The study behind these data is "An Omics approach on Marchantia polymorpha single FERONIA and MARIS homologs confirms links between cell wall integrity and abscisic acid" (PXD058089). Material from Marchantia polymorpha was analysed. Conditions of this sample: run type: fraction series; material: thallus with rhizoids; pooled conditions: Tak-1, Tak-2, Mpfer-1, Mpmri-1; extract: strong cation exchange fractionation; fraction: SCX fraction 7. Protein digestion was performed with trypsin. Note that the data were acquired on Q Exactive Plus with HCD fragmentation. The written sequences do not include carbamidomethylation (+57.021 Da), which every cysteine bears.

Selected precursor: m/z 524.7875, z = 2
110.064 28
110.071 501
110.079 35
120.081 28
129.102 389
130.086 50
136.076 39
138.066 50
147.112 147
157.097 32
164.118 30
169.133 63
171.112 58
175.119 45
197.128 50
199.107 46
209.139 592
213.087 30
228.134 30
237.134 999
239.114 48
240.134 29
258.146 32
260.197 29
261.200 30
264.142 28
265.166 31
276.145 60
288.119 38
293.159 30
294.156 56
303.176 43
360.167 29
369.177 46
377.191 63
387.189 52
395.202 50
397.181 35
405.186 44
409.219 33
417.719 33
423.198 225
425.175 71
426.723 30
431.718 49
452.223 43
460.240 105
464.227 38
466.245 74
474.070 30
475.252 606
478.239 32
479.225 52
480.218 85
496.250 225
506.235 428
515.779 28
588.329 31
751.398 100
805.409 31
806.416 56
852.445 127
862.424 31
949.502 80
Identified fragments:
147.112: y1 +K
460.240: y4 +PSE
588.329: y5 +K
751.398: y6 +Y
852.445: y7 +T
426.723: y7++
949.502: y8 +P
475.252: y8++
197.128: b2 +VP
129.102: y1-H2O
130.086: y1-NH3
258.146: y2-H2O
417.719: y7-H2O++
466.245: y8-H2O++
169.133: a2
515.779: parent-H2O++
136.076: imm. Y
Peptide matches: {"VPTYKPSEK": 0.99}
Chemical formula: C48H77N11O15 | Monoisotopic mass: 1047.5601 Da | Error: +0.4 ppm | Matched intensity: 30% | Cleavages seen: 6 of 8 | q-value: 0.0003 | Neutral mass: 1047.560 Da | Residues the ladder does not order: P6-E8